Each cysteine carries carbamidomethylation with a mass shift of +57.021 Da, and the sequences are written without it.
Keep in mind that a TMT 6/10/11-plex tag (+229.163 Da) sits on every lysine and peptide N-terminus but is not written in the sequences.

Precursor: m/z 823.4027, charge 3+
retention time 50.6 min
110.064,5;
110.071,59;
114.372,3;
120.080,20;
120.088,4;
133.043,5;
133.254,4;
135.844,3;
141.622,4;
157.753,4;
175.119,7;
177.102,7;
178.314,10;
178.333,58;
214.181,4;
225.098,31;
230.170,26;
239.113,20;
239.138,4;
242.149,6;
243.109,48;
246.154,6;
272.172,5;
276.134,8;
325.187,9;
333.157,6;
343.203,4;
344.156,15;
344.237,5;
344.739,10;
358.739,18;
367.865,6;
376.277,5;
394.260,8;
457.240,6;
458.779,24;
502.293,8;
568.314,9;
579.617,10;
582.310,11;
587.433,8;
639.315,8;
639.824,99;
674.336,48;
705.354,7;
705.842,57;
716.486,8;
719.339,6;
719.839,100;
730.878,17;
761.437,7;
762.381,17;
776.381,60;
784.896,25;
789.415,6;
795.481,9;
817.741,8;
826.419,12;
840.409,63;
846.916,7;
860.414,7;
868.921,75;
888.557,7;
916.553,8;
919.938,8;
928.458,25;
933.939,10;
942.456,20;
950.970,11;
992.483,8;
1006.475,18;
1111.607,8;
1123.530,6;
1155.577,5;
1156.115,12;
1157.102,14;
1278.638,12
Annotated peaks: {"243.109": "y_2 +HS", "344.156": "y_3 +T", "457.240": "y_4 +L", "587.433": "b_1 +K", "358.739": "b_2(2+) +E", "394.260": "b_3(2+) +A", "916.553": "b_4 +E", "458.779": "b_4(2+)", "502.293": "b_5(2+) +S", "582.310": "b_6(2+) +C", "1278.638": "b_7 +D", "639.824": "b_7(2+)", "719.839": "b_8(2+) +C", "776.381": "b_9(2+) +L", "840.409": "b_10(2+) +Q", "868.921": "b_11(2+) +G", "942.456": "b_12(2+) +F", "1006.475": "b_13(2+) +Q", "225.098": "y_2-H2O", "860.414": "b_11-NH3(2+)", "933.939": "b_12-NH3(2+)", "888.557": "a_4", "239.113": "int. TH", "242.149": "int. LQ", "276.134": "int. FQ", "333.157": "int. QGF", "110.071": "immonium H", "120.080": "immonium F", "133.043": "immonium C(cam)", "230.170": "tag ion"}
Candidate sequences:
  KEAESCDCLQGFQLTHS (99%)
PTMs: only the fixed ones; Formula: C98[13C]8H168N26[15N]2O35S2; Monoisotopic mass: 2467.1877 Da; Error: -0.6 ppm; Intensity explained: 61%; Bond coverage: 15 of 16; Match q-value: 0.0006; Precursor neutral mass: 2467.186 Da; Cleavage: one end was not made by the enzyme; Stretches of unproven order: H16-S17

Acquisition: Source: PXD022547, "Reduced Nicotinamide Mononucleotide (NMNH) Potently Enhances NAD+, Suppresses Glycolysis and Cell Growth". Material from Homo sapiens was analysed. Enzyme used for proteolysis: trypsin. Instrument used: Orbitrap Fusion Lumos. Fragmentation used: HCD.